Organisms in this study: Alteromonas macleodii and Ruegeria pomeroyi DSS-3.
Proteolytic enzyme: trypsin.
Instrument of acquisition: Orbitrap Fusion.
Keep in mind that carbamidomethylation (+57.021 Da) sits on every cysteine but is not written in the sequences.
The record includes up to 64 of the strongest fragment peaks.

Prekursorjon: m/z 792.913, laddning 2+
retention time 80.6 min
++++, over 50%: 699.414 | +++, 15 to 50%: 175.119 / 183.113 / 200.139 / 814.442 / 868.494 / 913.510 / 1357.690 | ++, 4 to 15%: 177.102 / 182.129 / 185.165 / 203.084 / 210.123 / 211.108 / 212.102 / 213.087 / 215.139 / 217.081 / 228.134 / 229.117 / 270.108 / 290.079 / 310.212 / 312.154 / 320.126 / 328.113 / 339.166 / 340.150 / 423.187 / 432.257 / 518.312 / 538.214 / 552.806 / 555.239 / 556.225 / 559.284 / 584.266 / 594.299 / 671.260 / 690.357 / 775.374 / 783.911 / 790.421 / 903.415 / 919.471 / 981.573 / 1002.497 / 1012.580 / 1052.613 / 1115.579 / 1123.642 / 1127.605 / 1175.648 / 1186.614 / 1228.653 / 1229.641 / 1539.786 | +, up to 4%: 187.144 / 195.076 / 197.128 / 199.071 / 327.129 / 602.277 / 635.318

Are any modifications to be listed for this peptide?
No, none to report.

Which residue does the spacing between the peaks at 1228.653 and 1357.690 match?
Peak-to-peak difference 129.037; matches glutamate (E), residue mass 129.043.

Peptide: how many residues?
It has 15 residues.

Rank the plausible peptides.
QVETDVVDPAVGLSR
Match probability: 0.99
Close rivals: -

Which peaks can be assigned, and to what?
175.119 = y1 | 432.257 = y4 | 699.414 = y7 | 814.442 = y8 | 913.510 = y9 | 1012.580 = y10 | 1127.605 = y11 | 1228.653 = y12 | 1357.690 = y13 | 228.134 = b2 | 210.123 = b2-H2O | 211.108 = b2-NH3 | 339.166 = b3-H2O | 340.150 = b3-NH3 | 555.239 = b5-H2O | 556.225 = b5-NH3 | 200.139 = a2 | 783.911 = prec-H2O++ | 199.071 = internal-TD-H2O | 213.087 = internal-DP | 217.081 = internal-TD | 229.117 = internal-VE | 312.154 = internal-VDP

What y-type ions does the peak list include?
y1, y4, y7, y8, y9, y10, y11, y12 and y13.

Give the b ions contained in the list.
b2.

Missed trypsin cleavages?
None present.